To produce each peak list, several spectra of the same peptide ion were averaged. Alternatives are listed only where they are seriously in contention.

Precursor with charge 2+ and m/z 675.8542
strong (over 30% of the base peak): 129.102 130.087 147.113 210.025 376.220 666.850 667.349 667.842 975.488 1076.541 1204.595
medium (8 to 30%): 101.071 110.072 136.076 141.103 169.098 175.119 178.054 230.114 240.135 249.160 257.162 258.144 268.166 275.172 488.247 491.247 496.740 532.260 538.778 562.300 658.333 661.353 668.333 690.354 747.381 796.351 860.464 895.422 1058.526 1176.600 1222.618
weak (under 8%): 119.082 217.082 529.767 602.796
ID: LYREQGLDTQK
Confidence in the match: confident
Mods: none
Elemental formula: C58H95N17O20
Calculated monoisotopic mass: 1349.6939 Da
Matched intensity: 77%
Bonds covered: 7 of 10
Ion assignments: {"975.488": "b8+", "129.102": "y1-H2O+", "147.113": "y1+", "667.349": "parent-NH3++", "376.220": "y3+", "666.850": "parent-H2O++", "667.842": "parent-NH3++ 13C", "130.087": "y1-NH3+", "1204.595": "b10+", "1076.541": "b9+", "860.464": "b7+", "258.144": "y2-NH3+", "101.071": "imm. Q", "136.076": "imm. Y", "668.333": "parent-NH3++ 13C2", "690.354": "b5+", "275.172": "y2+", "491.247": "y4+", "230.114": "TQ internal", "257.162": "y2-H2O+", "1058.526": "b9-H2O+", "538.778": "b9++", "747.381": "b6+", "1176.600": "a10+", "249.160": "a2+", "661.353": "y6+", "488.247": "b8++", "562.300": "b4+", "529.767": "b9-H2O++", "217.082": "DT internal", "602.796": "b10++"}

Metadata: Sample organism: Escherichia coli. The data were collected using HCD fragmentation.